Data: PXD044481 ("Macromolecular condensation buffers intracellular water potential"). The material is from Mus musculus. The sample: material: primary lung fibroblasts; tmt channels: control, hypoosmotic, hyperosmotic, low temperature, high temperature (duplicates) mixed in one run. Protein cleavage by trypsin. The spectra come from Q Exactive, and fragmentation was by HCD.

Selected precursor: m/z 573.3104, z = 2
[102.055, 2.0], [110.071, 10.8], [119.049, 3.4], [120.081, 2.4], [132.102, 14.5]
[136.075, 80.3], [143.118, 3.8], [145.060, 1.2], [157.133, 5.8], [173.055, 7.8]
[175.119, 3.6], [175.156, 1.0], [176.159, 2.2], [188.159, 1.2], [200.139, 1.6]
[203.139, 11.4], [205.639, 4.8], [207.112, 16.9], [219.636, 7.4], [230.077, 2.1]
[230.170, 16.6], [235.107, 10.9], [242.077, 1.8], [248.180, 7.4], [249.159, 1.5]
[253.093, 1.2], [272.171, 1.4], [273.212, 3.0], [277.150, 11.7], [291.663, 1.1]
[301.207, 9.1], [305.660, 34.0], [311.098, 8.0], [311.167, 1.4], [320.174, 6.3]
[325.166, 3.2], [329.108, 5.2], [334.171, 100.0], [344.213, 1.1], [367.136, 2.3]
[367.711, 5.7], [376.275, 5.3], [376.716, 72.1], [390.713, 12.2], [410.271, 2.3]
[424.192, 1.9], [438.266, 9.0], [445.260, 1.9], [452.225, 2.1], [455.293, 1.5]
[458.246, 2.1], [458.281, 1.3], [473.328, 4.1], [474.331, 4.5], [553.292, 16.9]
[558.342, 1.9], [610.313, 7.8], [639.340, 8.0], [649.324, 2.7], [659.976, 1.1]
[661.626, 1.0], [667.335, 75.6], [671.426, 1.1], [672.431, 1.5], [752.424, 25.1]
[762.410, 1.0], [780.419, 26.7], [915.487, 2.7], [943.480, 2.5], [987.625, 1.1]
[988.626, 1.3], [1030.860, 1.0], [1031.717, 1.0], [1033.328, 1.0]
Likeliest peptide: (tmt)-AHDGGIYAI [confident, 99%]
Calculated monoisotopic mass: 1144.6080 Da
Explained intensity: 72%
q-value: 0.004
Species: Mus musculus
Cleavage: one end was not made by the enzyme
Fragment annotation:
110.071	imm H
132.102	y1
136.075	imm Y
145.060	int DG-CO
173.055	int DG
203.139	y2
207.112	int YA-CO
230.077	int DGG
230.170	cleaved tag
235.107	int YA
253.093	int HD
273.212	a1
301.207	b1
305.660	b4²⁺
325.166	b5-H2O²⁺
334.171	b5²⁺
367.136	int HDGG
390.713	b6²⁺
410.271	a2
438.266	b2
553.292	b3
610.313	b4
639.340	a5
649.324	b5-H2O
667.335	b5
752.424	a6
762.410	b6-H2O
780.419	b6
915.487	a7
943.480	b7